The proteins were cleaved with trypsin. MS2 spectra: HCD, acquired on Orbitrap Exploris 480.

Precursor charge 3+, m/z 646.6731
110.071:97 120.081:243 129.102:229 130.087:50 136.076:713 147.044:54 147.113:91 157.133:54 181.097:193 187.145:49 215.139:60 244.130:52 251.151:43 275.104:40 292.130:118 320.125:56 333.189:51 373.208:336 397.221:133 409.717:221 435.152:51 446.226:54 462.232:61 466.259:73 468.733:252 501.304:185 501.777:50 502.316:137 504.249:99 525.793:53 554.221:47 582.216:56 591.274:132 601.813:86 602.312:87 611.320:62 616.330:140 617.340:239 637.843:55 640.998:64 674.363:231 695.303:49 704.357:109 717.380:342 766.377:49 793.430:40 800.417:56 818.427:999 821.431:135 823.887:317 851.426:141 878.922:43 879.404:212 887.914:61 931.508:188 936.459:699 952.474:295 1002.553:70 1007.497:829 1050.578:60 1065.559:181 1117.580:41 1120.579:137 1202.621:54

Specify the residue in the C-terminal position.
Lysine, symbol K.

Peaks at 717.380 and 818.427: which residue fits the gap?
Difference 101.047, in line with threonine (T) (residue mass 101.048).

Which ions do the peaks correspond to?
{"y1 +K": 147.11, "y3 +PE": 373.21, "y4 +K": 501.30, "y5 +D": 616.33, "y6 +T": 717.38, "y7 +T": 818.43, "y7^2": 409.72, "y8 +I": 931.51, "y8^2": 466.26, "y9 +A": 1002.55, "y9^2": 501.78, "y10 +D": 1117.58, "b4": 502.32, "b5 +N[+0.9840]": 617.34, "b6 +G": 674.36, "b7 +F": 821.43, "b8 +D": 936.46, "b8^2": 468.73, "b9 +A": 1007.50, "b9^2": 504.25, "b10 +I": 1120.58, "b11^2 +T": 611.32, "y1-H2O": 129.10, "y1-NH3": 130.09, "y7-H2O": 800.42, "b11-H2O^2": 602.31, "prec-NH3^3": 641.00, "internal IT-CO": 187.15, "internal IT": 215.14, "internal DK": 244.13, "internal N[+0.9840]GF": 320.13, "internal N[+0.9840]GFD": 435.15, "internal TTDK": 446.23, "immonium F": 120.08}

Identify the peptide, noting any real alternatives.
FRVVN[+0.9840]GFDAITTDKPEK 99%

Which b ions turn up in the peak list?
b4, b5, b6, b7, b8, b9, b10 and b11.